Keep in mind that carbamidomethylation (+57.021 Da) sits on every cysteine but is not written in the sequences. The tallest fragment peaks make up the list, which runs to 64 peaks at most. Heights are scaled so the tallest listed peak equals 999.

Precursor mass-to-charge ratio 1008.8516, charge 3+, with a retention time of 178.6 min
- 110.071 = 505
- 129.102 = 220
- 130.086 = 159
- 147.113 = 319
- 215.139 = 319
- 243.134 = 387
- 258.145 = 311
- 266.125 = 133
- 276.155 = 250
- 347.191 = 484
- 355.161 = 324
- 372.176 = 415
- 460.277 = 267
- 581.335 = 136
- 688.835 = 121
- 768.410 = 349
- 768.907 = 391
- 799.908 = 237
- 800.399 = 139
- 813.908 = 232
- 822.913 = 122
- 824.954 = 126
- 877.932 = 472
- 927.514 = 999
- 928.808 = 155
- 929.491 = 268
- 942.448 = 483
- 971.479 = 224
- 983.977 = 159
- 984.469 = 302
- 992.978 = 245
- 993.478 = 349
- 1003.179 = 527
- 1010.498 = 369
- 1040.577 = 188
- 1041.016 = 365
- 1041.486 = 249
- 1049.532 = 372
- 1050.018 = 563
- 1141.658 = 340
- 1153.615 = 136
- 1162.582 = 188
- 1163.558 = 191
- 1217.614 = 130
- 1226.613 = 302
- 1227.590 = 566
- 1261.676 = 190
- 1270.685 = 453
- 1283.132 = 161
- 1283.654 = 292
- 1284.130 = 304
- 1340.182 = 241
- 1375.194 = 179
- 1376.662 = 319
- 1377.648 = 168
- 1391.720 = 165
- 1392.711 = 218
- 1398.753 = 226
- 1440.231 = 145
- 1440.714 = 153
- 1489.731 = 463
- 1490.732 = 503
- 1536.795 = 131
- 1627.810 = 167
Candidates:
#1 IEEMAEQERFLLHQETLPEQLLAEK, probability 99%
Modifications: none; Theoretical neutral mass: 3023.5274 Da; Share of listed intensity explained: 72%; Cleavages seen: 16 of 24; Organism: Homo sapiens; Measured neutral mass: 3023.533 Da; Stretches of unproven order: I1-E2, A5-L11, P18-E19
Fragment matches: 927.514 y8, 1003.179 p-NH3^3+, 110.071 imm. H, 1490.732 b12 13C, 347.191 y3, 942.448 b15^2+, 877.932 b14^2+, 1489.731 b12, 1270.685 y11, 372.176 b3, 768.907 y13^2+ 13C, 243.134 b2, 1049.532 b17^2+, 1041.016 b17-NH3^2+, 768.410 y13^2+, 993.478 b16^2+ 13C, 1141.658 y10, 355.161 internal-PEQ, 215.139 a2, 1376.662 b11, 147.113 y1, 258.145 y2-H2O, 984.469 b16-NH3^2+, 1226.613 b20^2+, 460.277 y4, 276.155 y2, 992.978 b16^2+, 813.908 b13^2+, 1398.753 y12, 129.102 y1-H2O, 1261.676 y21^2+, 1162.582 b19^2+, 1375.194 b23^2+, 1391.720 y23^2+, 1283.132 b21^2+, 983.977 b16-H2O^2+, 130.086 y1-NH3, 581.335 internal-PEQLL, 266.125 internal-HQ, 1217.614 y20-NH3^2+, 824.954 y14^2+, 688.835 b11^2+

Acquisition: The origin of the sample is Homo sapiens. Recorded for this sample: method: Q Exactive, LC-MS/MS. Digested with trypsin. The data were collected using HCD fragmentation.